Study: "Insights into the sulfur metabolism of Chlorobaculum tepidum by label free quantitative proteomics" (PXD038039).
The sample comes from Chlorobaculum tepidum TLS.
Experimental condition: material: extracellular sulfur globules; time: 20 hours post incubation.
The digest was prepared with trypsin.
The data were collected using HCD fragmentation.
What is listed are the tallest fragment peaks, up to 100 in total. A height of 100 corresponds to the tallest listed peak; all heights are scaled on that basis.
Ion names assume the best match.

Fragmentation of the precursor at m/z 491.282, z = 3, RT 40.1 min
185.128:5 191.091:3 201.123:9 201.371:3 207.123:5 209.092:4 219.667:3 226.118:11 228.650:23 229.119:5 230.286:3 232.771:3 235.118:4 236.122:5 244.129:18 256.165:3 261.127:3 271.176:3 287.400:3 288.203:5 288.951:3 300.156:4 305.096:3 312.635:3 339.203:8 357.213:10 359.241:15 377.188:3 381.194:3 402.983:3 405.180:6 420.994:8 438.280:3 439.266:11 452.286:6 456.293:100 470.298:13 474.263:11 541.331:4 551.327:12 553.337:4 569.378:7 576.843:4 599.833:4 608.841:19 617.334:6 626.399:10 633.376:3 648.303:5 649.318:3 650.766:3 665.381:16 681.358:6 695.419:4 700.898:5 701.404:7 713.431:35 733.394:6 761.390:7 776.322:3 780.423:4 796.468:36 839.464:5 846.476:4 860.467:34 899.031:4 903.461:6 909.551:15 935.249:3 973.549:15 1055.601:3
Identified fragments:
y2 +LR 288.203
y3 +A 359.241
y4 +P 456.293
y4++ 228.650
y5 +I 569.378
y6 +G 626.399
y7 +S 713.431
y8 +M[Oxidation] 860.467
y9 +I 973.549
y10++ +K 551.327
y11++ +D 608.841
y12++ +L 665.381
y13++ +A 700.898
b3 +AAL 256.165
b9 903.461
y2-NH3 271.176
y4-H2O 438.280
y4-NH3 439.266
y7-H2O 695.419
y8-CH4SO 796.468
y9-CH4SO 909.551
y11-CH4SO++ 576.843
y11-H2O++ 599.833
b9-CH4SO 839.464
int(AL) 185.128
int(LD-CO) 201.123
int(LD) 229.119
int(DK) 244.129
int(IM[Oxidation]) 261.127
int(ALD) 300.156
int(GIPA) 339.203
int(LDK) 357.213
int(IM[Oxidation]SG) 405.180
int(LDKI) 470.298
y13++ iso1 701.404
Peptide call: AALDKIM[Oxidation]SGIPALR
Match probability: 99%
Also possible: n/a
Formula: C64H114N18O19S
Matched intensity: 75%
Backbone bonds with an ion: 12 of 13
Protein: ATP phosphoribosyltransferase (hisG, Q8KB10)
Organism: Chlorobaculum tepidum